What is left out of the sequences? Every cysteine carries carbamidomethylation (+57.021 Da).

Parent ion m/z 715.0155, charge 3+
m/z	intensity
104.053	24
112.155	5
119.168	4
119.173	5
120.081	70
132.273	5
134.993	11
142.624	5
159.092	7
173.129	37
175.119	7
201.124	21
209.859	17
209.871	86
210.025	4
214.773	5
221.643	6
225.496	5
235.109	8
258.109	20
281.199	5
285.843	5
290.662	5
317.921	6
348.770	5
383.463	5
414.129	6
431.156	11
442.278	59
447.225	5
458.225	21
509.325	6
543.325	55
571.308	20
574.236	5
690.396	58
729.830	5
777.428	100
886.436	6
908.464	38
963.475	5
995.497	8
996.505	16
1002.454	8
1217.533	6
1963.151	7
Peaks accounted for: 175.119 (y1) | 442.278 (y4) | 221.643 (y4(2+)) | 543.325 (y5) | 690.396 (y6) | 777.428 (y7) | 908.464 (y8) | 995.497 (y9) | 201.124 (b2) | 458.225 (b4) | 571.308 (b5) | 886.436 (b7) | 173.129 (a2) | 235.109 (internal-FS) | 258.109 (internal-QE) | 431.156 (internal-WED) | 104.053 (imm M) | 120.081 (imm F) | 159.092 (imm W)
Top candidate: TVQEIWEDFSMSFTPAVR
ID confidence: almost certain
Intensity explained: 70% | Cleavages seen: 11 of 17 | Protein: Nuclear receptor subfamily 1 group D member 1 (NR1D1, P20393) | Taxon: Homo sapiens | Residues whose order the peaks leave open: T1-V2, Q3-E4, W6-E7, D8-F9, P15-V17

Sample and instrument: Species sampled: Homo sapiens. Experimental condition: strain: U2OS; material: cells; method: Q Exactive HF; fraction: F5. The sample was digested using trypsin. Fragmentation: HCD.